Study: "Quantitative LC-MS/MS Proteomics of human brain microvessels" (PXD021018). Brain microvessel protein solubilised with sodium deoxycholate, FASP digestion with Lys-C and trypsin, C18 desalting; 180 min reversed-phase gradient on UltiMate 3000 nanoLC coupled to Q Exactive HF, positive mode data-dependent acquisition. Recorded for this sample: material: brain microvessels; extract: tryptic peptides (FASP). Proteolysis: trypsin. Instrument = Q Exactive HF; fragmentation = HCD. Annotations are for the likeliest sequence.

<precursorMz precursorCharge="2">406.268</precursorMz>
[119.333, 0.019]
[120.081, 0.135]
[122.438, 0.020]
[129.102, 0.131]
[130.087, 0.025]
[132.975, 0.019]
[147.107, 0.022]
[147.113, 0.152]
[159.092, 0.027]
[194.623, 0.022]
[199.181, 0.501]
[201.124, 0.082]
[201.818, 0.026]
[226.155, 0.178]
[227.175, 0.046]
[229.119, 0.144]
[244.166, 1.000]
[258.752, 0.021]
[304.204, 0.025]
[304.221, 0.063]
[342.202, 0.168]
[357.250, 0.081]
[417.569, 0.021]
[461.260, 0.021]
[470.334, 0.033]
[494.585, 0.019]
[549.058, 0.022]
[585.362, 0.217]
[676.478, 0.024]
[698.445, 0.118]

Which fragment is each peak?
147.113 -> y1 +K, 244.166 -> y2 +P, 357.250 -> y3 +L, 470.334 -> y4 +L, 585.362 -> y5 +D, 698.445 -> y6 +L, 227.175 -> b2 +LL, 342.202 -> b3 +D, 129.102 -> y1-H2O, 130.087 -> y1-NH3, 226.155 -> y2-H2O, 199.181 -> a2, 201.124 -> internal LD-CO, 229.119 -> internal LD

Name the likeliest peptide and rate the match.
1. LLDLLPK | 85%
2. IIDLLPK | 15%
I/L variants: identical fragment masses.

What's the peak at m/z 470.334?
The signal at m/z 470.334 is annotated y4: the last 4 residues (LLPK), charge 1+.

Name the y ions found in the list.
y1, y2, y3, y4, y5 and y6.

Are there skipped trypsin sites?
None.

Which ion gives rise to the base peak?
The peak at m/z 244.166 comes from y2, that is, the last 2 residues (PK), charge 1+.